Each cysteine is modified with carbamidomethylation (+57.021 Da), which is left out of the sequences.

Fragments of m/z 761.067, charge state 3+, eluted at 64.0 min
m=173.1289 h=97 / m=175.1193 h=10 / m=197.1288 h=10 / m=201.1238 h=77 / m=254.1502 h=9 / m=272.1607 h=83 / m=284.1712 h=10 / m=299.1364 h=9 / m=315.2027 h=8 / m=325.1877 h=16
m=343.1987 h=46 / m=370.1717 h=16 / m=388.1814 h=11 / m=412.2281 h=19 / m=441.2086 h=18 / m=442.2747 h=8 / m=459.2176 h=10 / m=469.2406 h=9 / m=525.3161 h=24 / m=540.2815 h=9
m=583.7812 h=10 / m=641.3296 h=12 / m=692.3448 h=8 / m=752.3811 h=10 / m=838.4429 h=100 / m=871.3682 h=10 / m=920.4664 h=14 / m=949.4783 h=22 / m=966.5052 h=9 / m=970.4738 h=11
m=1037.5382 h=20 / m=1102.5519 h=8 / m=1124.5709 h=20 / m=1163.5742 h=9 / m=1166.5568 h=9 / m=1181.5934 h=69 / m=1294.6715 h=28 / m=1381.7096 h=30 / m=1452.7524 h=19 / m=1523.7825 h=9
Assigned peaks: y8 = 838.4429, a2 = 173.1289, b3 = 272.1607, b2 = 201.1238, y12 = 1181.5934, b4 = 343.1987, y14 = 1381.7096, y13 = 1294.6715, y5 = 525.3161, y9-NH3 = 949.4783, y11 = 1124.5709, y10 = 1037.5382, y15 = 1452.7524, y4 = 412.2281, b4-H2O = 325.1877, y20^2 = 920.4664, y2 = 284.1712, y9 = 966.5052, b3-H2O = 254.1502, y16 = 1523.7825, y12-H2O = 1163.5742, a4 = 315.2027
Possible identities:
- SLAAVSGTAAASLGSAQPTDLGAHK, probability 99%
PTMs: none
Chemical formula: C96H161N29O35
Calculated mass: 2280.1710 Da
Bonds covered: 16 of 24
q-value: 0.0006
From protein: Interferon regulatory factor 2-binding protein 2 (IRF2BP2, Q7Z5L9)
Protein's organism: Homo sapiens
Precursor neutral mass: 2280.179 Da

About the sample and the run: The sample is from Homo sapiens. Recorded for this sample: time: 7 h; method: label-free. Proteolysis: trypsin. Dissociation method: HCD.